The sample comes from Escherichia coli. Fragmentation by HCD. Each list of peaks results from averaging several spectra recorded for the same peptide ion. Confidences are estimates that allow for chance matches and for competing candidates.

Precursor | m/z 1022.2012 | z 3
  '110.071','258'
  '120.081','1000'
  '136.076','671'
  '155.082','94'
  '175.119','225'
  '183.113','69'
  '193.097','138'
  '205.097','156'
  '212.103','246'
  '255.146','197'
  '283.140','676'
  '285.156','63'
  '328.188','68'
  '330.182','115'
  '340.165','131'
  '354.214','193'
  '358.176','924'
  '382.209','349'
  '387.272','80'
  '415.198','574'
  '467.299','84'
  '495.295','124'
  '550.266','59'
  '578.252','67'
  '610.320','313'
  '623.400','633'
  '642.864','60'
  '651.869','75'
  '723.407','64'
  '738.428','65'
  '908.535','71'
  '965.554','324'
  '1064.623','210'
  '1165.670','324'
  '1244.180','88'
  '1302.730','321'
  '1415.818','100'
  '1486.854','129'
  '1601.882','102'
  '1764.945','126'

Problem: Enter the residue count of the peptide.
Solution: Residue count: 29.

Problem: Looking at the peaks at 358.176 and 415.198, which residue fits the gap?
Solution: With a residue mass of 57.021, glycine (G) matches the gap of 57.022.

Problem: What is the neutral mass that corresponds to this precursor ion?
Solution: First m/z − 1.00728, then × 3: 3063.582 Da.

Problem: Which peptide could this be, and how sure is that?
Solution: Q[-17.0265]VFGYPGGAVLDIYDALHTVGGIDHVLVR (prob. 99%)

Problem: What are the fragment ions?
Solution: 110.07 H immonium | 120.08 F immonium | 136.08 Y immonium | 155.08 PG internal | 175.12 y1 | 183.11 a2 | 193.10 b2-H2O | 205.10 FG internal | 212.10 PGG internal | 283.14 PGGA internal | 285.16 GGAV internal | 328.19 VLD internal | 330.18 a3 | 340.17 b3-H2O | 358.18 b3 | 382.21 PGGAV internal | 387.27 y3 | 415.20 b4 | 495.30 PGGAVL internal | 623.40 y5 | 642.86 y12-H2O 2+ | 651.87 y12 2+ | 738.43 y6 | 908.54 y8 | 965.55 y9 | 1064.62 y10 | 1165.67 y11 | 1244.18 y24 2+ | 1302.73 y12 | 1415.82 y13 | 1486.85 y14 | 1601.88 y15 | 1764.95 y16

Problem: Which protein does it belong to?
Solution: Acetolactate synthase isozyme 3 large subunit (ilvI, P00893), residues 21 to 49.

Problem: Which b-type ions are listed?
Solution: b3 and b4.

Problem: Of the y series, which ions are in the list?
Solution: y1, y3, y5, y6, y8, y9, y10, y11, y12, y13, y14, y15, y16 and y24.